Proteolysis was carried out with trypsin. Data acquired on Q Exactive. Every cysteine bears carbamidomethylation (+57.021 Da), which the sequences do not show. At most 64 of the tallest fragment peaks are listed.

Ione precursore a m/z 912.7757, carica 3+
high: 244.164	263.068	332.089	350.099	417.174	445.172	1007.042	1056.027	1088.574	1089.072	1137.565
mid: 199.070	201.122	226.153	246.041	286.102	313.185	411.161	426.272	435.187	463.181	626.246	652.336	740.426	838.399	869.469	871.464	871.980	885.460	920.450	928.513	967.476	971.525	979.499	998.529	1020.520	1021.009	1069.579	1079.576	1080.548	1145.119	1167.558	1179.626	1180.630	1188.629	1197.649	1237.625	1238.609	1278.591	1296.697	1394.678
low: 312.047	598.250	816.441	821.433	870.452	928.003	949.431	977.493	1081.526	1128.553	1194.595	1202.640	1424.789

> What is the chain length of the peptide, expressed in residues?
24 amino acid residues.

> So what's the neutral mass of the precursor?
2735.305 Da = 3 × (m/z − 1.00728).

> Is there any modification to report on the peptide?
Yes. Modification(s): oxidation on M2 and phosphorylation on S22.

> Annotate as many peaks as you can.
b(3)-H2O 332.089; b(2) 263.068; b(3) 350.099; y(20)-H3PO4^2 13C 1089.072; b(4)-H2O 445.172; y(20)-H3PO4^2 1088.574; y(19)-H3PO4^2 1007.042; y(20)^2 1137.565; y(2) 244.164; y(19)^2 1056.027; y(7) 838.399; y(18)-H3PO4^2 971.525; y(10) 1167.558; b(4) 463.181; y(22)-H3PO4^2 1188.629; y(10)-H3PO4 1069.579; y(18)^2 1020.520; y(22)^2 1237.625; y(16)-H3PO4^2 871.464; y(11)-NH3 1278.591; y(7)-H3PO4 740.426; b(3)-CH4SO 286.102; y(11)-H3PO4 1197.649; b(2)-CH4SO 199.070; y(12)-H3PO4 1296.697; y(4)-H3PO4 426.272; y(8)-H3PO4 869.469; y(17)-H3PO4^2 13C 928.513; y(3) 411.161; int SL 201.122; a(4) 435.187; y(3)-H3PO4 313.185; y(5) 652.336; y(16)^2 920.450; y(21)-H3PO4^2 1145.119; y(2)-H2O 226.153; y(12) 1394.678; b(5) 626.246; y(17)-H3PO4^2 928.003; y(8)-H2O 949.431; a(5) 598.250; y(20)-H2O^2 1128.553; y(13)-H3PO4 1424.789

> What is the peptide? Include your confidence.
* DM[Oxidation]SLYASLTSEKVQSLEGEKLS[Phospho]PK | 99%

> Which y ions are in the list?
y2, y3, y5, y7, y10, y12, y16, y18, y19, y20 and y22.

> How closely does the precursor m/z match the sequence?
Taking 912.7732 as the calculated m/z, the error equals +2.8 ppm.

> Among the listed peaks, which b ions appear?
b2, b3, b4 and b5.